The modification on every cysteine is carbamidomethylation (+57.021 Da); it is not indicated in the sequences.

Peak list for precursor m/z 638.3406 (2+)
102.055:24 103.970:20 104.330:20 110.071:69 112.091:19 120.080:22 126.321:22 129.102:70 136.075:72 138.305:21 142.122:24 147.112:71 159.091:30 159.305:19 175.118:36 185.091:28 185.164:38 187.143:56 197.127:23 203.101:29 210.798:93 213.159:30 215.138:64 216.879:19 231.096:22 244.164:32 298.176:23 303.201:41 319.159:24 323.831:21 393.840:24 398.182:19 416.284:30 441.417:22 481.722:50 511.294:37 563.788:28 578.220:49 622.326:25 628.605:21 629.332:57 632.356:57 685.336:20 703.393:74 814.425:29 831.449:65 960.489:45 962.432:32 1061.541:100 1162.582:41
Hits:
1. ITTEQASEIGVK (0.99)
Mods: none
Calculated monoisotopic mass: 1274.6718 Da
Share of listed intensity explained: 50%
Cleavages seen: 9 of 11
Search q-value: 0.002
Specificity: one end was not made by the enzyme
Stretches of unproven order: S7-E8, G10-V11
Peak annotations: 102.055 -> immonium E, 129.102 -> y1-H2O+, 147.112 -> y1+, 185.091 -> internal TT-H2O, 187.143 -> a2+, 197.127 -> b2-H2O+, 203.101 -> internal TT, 215.138 -> b2+, 231.096 -> internal TE, 298.176 -> b3-H2O+, 303.201 -> y3+, 416.284 -> y4+, 629.332 -> precursor-H2O++, 632.356 -> y6+, 703.393 -> y7+, 814.425 -> y8-NH3+, 831.449 -> y8+, 960.489 -> y9+, 1061.541 -> y10+, 1162.582 -> y11+

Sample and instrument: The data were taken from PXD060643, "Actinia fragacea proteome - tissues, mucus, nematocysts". Source organism: Actinia fragacea. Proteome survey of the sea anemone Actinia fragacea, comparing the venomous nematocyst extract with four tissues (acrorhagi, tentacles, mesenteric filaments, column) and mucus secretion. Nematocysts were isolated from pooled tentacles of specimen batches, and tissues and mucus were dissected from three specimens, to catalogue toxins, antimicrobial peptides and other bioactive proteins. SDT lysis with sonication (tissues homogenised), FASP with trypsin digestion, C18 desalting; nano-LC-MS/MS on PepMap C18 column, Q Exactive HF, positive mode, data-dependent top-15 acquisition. Sample conditions: extract: SDT buffer protein extract, trypsin digest. Peptides were produced with trypsin as the protease. MS/MS acquired on Q Exactive HF.